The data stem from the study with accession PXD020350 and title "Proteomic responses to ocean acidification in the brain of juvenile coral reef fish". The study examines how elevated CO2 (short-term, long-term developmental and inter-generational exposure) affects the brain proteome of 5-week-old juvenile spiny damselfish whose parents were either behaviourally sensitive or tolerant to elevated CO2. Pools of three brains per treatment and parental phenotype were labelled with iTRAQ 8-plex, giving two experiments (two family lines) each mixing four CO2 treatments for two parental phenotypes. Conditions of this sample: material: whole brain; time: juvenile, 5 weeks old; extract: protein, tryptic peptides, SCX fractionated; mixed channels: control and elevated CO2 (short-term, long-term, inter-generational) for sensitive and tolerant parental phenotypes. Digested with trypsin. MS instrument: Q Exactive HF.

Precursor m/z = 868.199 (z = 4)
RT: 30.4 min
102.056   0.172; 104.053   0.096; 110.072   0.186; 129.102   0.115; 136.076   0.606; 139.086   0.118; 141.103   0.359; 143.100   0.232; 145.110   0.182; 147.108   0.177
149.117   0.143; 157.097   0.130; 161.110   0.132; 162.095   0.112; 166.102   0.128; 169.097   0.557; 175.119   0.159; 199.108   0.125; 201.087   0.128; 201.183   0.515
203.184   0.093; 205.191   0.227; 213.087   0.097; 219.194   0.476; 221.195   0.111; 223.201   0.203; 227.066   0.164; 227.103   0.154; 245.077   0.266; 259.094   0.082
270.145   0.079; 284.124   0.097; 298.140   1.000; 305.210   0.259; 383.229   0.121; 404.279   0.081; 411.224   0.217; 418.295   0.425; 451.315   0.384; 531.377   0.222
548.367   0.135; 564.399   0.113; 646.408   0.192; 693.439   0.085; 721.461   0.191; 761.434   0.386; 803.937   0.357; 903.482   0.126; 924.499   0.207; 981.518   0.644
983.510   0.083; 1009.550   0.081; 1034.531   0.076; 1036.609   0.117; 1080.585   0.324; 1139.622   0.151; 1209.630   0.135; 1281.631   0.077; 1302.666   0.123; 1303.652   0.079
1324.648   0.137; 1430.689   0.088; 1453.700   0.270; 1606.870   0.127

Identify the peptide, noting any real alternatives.
1) [iTRAQ8plex]-LIDDYGVEDEPAELPEGSSLTVDNK[iTRAQ8plex]R (confidence 99%)

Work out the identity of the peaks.
- 298.14: internal EPA
- 981.52: b6
- 136.08: imm. Y
- 418.30: b1
- 761.43: b4
- 803.94: y12^2+
- 1080.59: b7
- 1453.70: b10
- 531.38: b2
- 411.22: internal PAEL
- 924.50: b5
- 646.41: b3
- 721.46: y3
- 102.06: imm. E
- 175.12: y1
- 1324.65: b9
- 1209.63: b8
- 1606.87: y12
- 1036.61: y6
- 284.12: internal PEG

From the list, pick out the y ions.
y1, y3, y6 and y12.

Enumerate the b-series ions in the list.
b1, b2, b3, b4, b5, b6, b7, b8, b9 and b10.

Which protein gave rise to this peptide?
Purine rich element binding protein A (A0A3Q1FHH4), residues 244 to 269.